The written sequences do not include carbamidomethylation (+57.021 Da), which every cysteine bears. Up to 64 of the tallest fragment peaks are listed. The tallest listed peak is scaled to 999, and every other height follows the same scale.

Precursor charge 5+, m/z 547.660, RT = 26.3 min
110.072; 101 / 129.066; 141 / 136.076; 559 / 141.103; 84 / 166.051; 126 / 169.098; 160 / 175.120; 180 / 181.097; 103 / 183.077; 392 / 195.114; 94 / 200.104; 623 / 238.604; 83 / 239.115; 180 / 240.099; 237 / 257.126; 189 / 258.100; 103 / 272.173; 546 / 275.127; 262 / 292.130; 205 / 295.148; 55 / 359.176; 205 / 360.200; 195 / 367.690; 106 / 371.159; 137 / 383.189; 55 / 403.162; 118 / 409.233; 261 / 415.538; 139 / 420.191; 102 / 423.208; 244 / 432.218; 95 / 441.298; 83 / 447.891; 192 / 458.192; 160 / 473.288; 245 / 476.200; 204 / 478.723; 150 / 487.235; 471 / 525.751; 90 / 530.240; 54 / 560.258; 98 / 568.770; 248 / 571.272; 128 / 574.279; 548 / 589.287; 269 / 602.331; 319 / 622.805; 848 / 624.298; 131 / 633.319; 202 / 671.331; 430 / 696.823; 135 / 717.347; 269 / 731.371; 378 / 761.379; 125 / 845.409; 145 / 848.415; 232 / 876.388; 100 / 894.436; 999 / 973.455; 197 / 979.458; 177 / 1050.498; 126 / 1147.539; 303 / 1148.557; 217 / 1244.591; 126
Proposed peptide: HHNSLQQQYQQPPPAMSQSHHPR with an M+1 precursor
ID confidence: very weak
Other candidates: HHNSLQQQYQ[Deamidated]QPPPAMSQSHHPR (very weak); HHNSLQQQYQQ[Deamidated]PPPAMSQSHHPR (very weak)
Organism: Homo sapiens; Observed mass: 2733.264 Da (M+1 peak)
Interpreted peaks (best match):
110.072; 101 [Imm-H] / 129.066; 141 [unknown] / 136.076; 559 [Imm-Y] / 141.103; 84 [internal PA-CO] / 166.051; 126 [unknown] / 169.098; 160 [internal PA] / 175.120; 180 [y1] / 181.097; 103 [unknown] / 183.077; 392 [unknown] / 195.114; 94 [internal PP] / 200.104; 623 [unknown] / 238.604; 83 [b4²⁺] / 239.115; 180 [unknown] / 240.099; 237 [unknown] / 257.126; 189 [internal QQ] / 258.100; 103 [unknown] / 272.173; 546 [y2] / 275.127; 262 [b2] / 292.130; 205 [internal QY] / 295.148; 55 [b5²⁺] / 359.176; 205 [b6²⁺] / 360.200; 195 [unknown] / 367.690; 106 [unknown] / 371.159; 137 [b3-H2O] / 383.189; 55 [y10³⁺] / 403.162; 118 [unknown] / 409.233; 261 [y3] / 415.538; 139 [y11³⁺] / 420.191; 102 [internal QQY] / 423.208; 244 [b7²⁺] / 432.218; 95 [unknown] / 441.298; 83 [unknown] / 447.891; 192 [y12³⁺] / 458.192; 160 [b4-H2O] / 473.288; 245 [unknown] / 476.200; 204 [b4] / 478.723; 150 [b8-NH3²⁺] / 487.235; 471 [b8²⁺] / 525.751; 90 [y9²⁺] / 530.240; 54 [unknown] / 560.258; 98 [b9-NH3²⁺] / 568.770; 248 [b9²⁺] / 571.272; 128 [b5-H2O] / 574.279; 548 [y10²⁺] / 589.287; 269 [b5] / 602.331; 319 [unknown] / 622.805; 848 [y11²⁺] / 624.298; 131 [unknown] / 633.319; 202 [y5] / 671.331; 430 [y12²⁺] / 696.823; 135 [b11²⁺] / 717.347; 269 [b6] / 731.371; 378 [unknown] / 761.379; 125 [y6] / 845.409; 145 [b7] / 848.415; 232 [y7] / 876.388; 100 [unknown] / 894.436; 999 [unknown] / 973.455; 197 [b8] / 979.458; 177 [y8] / 1050.498; 126 [y9] / 1147.539; 303 [y10] / 1148.557; 217 [unknown] / 1244.591; 126 [y11]

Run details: The sample was taken from Homo sapiens. Tandem mass spectra were obtained by HCD.